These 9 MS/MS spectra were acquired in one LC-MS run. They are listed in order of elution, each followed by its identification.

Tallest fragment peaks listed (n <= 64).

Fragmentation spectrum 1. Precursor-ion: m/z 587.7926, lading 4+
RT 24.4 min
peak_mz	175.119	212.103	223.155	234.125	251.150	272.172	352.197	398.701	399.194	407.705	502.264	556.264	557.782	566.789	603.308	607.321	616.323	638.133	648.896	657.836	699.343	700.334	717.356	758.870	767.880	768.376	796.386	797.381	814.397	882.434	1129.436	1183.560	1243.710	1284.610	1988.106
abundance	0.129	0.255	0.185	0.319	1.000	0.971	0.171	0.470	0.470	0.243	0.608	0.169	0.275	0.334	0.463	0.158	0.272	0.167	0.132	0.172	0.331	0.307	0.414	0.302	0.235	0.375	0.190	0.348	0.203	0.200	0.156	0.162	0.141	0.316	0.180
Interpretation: LHTGGISTHVEVTSDPNTTEPR 90%
PTMs: none | Formula: C98H158N30O37 | Theoretical neutral mass: 2347.1404 Da | Intensity explained: 82% | Bond coverage: 10 of 21 | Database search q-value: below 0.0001 | Protein match: Presequence protease, mitochondrial (CYM1, P32898)
What each peak is:
175.12 → y1
272.17 → y2
502.26 → y4
603.31 → y5
717.36 → y6
814.40 → y7
407.71 → y7++
251.15 → b2
352.20 → b3
566.79 → b11++
616.32 → b12++
767.88 → b15++
699.34 → y6-H2O
700.33 → y6-NH3
796.39 → y7-H2O
797.38 → y7-NH3
398.70 → y7-H2O++
399.19 → y7-NH3++
557.78 → b11-H2O++
607.32 → b12-H2O++
657.84 → b13-H2O++
758.87 → b15-H2O++
223.16 → a2
212.10 → internal PN
768.38 → b15++ isotope

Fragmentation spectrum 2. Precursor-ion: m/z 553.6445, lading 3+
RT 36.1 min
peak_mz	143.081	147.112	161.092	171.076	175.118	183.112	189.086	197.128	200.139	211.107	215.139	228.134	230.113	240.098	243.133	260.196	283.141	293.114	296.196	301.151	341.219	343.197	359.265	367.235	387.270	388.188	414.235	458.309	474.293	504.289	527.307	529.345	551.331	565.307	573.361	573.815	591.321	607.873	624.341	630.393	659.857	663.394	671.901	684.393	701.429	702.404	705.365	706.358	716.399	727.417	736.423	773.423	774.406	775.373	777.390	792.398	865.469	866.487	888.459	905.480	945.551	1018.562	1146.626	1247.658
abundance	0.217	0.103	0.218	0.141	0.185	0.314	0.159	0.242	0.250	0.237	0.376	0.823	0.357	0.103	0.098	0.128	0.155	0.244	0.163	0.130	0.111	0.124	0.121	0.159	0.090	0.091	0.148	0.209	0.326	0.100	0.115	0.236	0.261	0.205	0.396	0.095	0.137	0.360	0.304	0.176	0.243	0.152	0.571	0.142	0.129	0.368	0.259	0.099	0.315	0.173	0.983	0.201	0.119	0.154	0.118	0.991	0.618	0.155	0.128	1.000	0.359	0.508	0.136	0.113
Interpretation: LNLATQILSNSSNRK 99%
PTMs: none | Formula: C69H123N23O24 | Theoretical neutral mass: 1657.9111 Da | Intensity explained: 45% | Bond coverage: 12 of 14 | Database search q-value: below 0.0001 | Protein match: ER-localized J domain-containing protein 5 (ERJ5, P43613)
What each peak is:
147.11 → y1
504.29 → y4
591.32 → y5
705.37 → y6
792.40 → y7
905.48 → y8
1018.56 → y9
1146.63 → y10
573.82 → y10++
1247.66 → y11
624.34 → y11++
659.86 → y12++
716.40 → y13++
773.42 → y14++
228.13 → b2
341.22 → b3
775.37 → y7-NH3
388.19 → y7-NH3++
888.46 → y8-NH3
565.31 → y10-NH3++
211.11 → b2-NH3
200.14 → a2
230.11 → internal TQ
283.14 → internal ATQ-H2O
301.15 → internal ATQ
343.20 → internal TQI
414.24 → internal LATQ

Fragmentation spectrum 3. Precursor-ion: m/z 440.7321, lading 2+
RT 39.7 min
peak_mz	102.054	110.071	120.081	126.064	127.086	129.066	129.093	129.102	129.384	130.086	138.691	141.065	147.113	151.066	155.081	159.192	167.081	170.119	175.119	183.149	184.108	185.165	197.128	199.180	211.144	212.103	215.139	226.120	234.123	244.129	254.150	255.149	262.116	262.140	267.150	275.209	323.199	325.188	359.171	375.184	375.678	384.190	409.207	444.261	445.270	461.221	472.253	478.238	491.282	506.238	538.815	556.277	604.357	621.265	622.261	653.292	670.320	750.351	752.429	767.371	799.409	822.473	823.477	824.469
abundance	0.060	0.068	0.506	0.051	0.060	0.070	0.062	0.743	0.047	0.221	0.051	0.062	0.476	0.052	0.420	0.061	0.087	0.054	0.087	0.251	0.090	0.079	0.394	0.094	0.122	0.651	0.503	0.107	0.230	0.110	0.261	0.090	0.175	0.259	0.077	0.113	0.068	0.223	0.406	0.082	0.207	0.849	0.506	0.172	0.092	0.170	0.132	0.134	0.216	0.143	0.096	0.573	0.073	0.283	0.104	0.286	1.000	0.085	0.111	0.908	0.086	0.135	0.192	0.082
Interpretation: LPNFFDK 99%
PTMs: none | Formula: C43H61N9O11 | Theoretical neutral mass: 879.4491 Da | Intensity explained: 65% | Bond coverage: 6 of 6 | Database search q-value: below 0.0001 | Protein match: eIF-2-alpha kinase activator GCN1 (GCN1, P33892)
What each peak is:
147.11 → y1
262.14 → y2
409.21 → y3
556.28 → y4
670.32 → y5
767.37 → y6
384.19 → y6++
211.14 → b2
325.19 → b3
472.25 → b4
129.10 → y1-H2O
130.09 → y1-NH3
244.13 → y2-H2O
653.29 → y5-NH3
750.35 → y6-NH3
375.18 → y6-H2O++
375.68 → y6-NH3++
183.15 → a2
444.26 → a4
184.11 → internal PN-CO
212.10 → internal PN
359.17 → internal PNF
506.24 → internal PNFF
621.27 → internal PNFFD
120.08 → imm. F

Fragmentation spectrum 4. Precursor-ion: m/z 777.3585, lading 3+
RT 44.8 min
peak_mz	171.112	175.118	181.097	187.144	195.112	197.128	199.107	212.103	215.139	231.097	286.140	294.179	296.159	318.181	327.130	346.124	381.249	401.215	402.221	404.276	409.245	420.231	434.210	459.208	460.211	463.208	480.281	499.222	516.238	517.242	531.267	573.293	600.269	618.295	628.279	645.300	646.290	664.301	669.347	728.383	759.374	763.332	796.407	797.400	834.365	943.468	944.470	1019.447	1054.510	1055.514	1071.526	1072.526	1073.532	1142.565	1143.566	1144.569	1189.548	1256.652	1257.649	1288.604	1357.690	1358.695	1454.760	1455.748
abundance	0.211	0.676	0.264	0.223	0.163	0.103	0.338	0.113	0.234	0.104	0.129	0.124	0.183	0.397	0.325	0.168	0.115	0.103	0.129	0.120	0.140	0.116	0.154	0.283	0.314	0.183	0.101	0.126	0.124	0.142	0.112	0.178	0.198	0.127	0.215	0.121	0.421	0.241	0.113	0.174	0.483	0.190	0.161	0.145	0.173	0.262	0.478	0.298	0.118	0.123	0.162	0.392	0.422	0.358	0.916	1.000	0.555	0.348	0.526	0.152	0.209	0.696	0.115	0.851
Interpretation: VDPNDVESWVGLGQAYHAC[+57.0215]GR 90%
PTMs: carbamidomethylation on C19 | Formula: C100H148N30O33S | Theoretical neutral mass: 2329.0546 Da | Intensity explained: 14% | Bond coverage: 8 of 20 | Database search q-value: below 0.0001 | Protein match: Superkiller protein 3 (SKI3, P17883)
What each peak is:
175.12 → y1
463.21 → y4
600.27 → y5
763.33 → y6
834.37 → y7
1019.45 → y9
1189.55 → y11
1288.60 → y12

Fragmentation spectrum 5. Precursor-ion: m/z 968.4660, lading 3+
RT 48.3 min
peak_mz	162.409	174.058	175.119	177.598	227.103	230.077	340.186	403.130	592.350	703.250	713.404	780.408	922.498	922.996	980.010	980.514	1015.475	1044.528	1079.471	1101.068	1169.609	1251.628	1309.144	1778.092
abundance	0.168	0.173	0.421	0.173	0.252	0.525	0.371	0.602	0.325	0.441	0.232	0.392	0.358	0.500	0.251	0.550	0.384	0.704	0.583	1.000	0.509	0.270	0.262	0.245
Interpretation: [+42.0106]-MNDYHLEDTTSELEALRLENAQLR 90%
PTMs: acetylation on the N-terminus | Formula: C122H195N35O45S | Theoretical neutral mass: 2902.3767 Da | Intensity explained: 68% | Bond coverage: 10 of 23 | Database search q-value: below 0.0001 | Protein match: Adenylyltransferase and sulfurtransferase UBA4 (UBA4, P38820)
What each peak is:
175.12 → y1
592.35 → y10++
713.40 → y12++
922.50 → y16++
980.01 → y17++
1044.53 → y18++
1101.07 → y19++
1169.61 → y20++
174.06 → b1
403.13 → b3
703.25 → b5
230.08 → internal ND
923.00 → y16++ isotope
980.51 → y17++ isotope

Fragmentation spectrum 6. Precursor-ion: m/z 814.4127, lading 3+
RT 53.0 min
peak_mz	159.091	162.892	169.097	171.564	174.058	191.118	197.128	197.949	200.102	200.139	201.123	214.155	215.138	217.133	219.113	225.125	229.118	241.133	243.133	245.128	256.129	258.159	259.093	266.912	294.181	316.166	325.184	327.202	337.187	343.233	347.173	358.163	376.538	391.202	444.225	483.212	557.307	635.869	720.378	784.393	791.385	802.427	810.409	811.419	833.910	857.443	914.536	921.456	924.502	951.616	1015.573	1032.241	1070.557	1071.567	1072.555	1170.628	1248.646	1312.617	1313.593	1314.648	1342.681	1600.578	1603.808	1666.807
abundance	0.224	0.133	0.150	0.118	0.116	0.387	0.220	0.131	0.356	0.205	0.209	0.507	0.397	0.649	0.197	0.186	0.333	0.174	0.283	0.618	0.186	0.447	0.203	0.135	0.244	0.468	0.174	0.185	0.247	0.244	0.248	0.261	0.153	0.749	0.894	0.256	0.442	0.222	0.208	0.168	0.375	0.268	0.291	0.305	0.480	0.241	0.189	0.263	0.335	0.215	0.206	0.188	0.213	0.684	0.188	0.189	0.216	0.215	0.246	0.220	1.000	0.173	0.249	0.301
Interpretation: AFPFAQIPASVYEVHM[+15.9949]ETLFK 90%
PTMs: oxidation on M16 | Formula: C116H169N25O31S | Theoretical neutral mass: 2440.2137 Da | Intensity explained: 14% | Bond coverage: 7 of 20 | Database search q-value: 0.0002 | Protein match: Ribosome biogenesis protein MAK21 (MAK21, Q12176)
What each peak is:
294.18 → y2
784.39 → y6
921.46 → y7
1312.62 → y10
1666.81 → y14
833.91 → y14++
219.11 → b2
316.17 → b3
191.12 → a2

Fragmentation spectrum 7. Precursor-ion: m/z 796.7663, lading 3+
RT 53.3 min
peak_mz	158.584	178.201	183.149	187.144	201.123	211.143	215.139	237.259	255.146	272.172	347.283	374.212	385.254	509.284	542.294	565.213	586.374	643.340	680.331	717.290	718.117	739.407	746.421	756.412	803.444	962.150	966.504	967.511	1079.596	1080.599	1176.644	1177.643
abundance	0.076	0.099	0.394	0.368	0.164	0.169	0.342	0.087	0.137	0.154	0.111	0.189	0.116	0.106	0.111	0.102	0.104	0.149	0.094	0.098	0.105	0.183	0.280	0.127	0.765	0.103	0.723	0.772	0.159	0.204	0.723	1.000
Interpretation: TLVSGNALVDIEPIYGPTYLPR 90%
PTMs: none | Formula: C110H174N26O33 | Theoretical neutral mass: 2387.2737 Da | Intensity explained: 80% | Bond coverage: 9 of 21 | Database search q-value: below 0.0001 | Protein match: Sulfite reductase [NADPH] subunit beta (MET5, P47169)
What each peak is:
272.17 → y2
385.25 → y3
746.42 → y6
803.44 → y7
966.50 → y8
1079.60 → y9
1176.64 → y10
215.14 → b2
643.34 → b7
255.15 → y2-NH3
739.41 → b8-NH3
187.14 → a2
183.15 → internal PI-CO
211.14 → internal PI
967.51 → y8 isotope
1080.60 → y9 isotope
1177.64 → y10 isotope

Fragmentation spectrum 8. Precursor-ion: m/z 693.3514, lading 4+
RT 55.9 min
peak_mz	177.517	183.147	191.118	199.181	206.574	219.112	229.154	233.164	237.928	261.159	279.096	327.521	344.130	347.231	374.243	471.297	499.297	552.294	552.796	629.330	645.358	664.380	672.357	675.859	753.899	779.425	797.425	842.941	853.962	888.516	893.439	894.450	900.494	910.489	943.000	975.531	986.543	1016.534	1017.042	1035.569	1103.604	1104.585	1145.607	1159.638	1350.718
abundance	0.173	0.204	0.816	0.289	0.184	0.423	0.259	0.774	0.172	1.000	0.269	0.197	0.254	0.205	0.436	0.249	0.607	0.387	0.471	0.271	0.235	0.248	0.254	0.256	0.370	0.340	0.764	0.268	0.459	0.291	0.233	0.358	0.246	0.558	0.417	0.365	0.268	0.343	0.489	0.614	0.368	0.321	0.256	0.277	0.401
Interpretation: FAEDYLFSLLEDHSKPVFVVSAEK 90%
PTMs: none | Formula: C130H192N28O39 | Theoretical neutral mass: 2769.3901 Da | Intensity explained: 20% | Bond coverage: 5 of 23 | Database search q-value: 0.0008 | Protein match: tRNA (guanosine(18)-2'-O)-methyltransferase (TRM3, Q07527)
What each peak is:
779.43 → y7
842.94 → y15++
943.00 → y17++
1016.53 → y18++
219.11 → b2
1145.61 → y20-H2O++
191.12 → a2
1017.04 → y18++ isotope

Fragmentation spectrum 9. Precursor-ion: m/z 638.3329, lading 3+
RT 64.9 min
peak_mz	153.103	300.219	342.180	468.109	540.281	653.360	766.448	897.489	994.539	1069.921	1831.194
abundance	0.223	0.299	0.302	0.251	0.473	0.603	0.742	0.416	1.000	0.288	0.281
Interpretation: FLDDFPAIPMILTYTR 90%
PTMs: none | Formula: C91H137N19O24S | Theoretical neutral mass: 1911.9805 Da | Intensity explained: 66% | Bond coverage: 5 of 15 | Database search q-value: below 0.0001 | Protein match: Mevalonate kinase (ERG12, P07277)
What each peak is:
540.28 → y4
653.36 → y5
766.45 → y6
897.49 → y7
994.54 → y8

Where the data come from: This one is from Saccharomyces cerevisiae. Sample details: method: Orbitrap Fusion Lumos, C-terminal FLAG tag dataset. Peptides were produced with trypsin as the protease.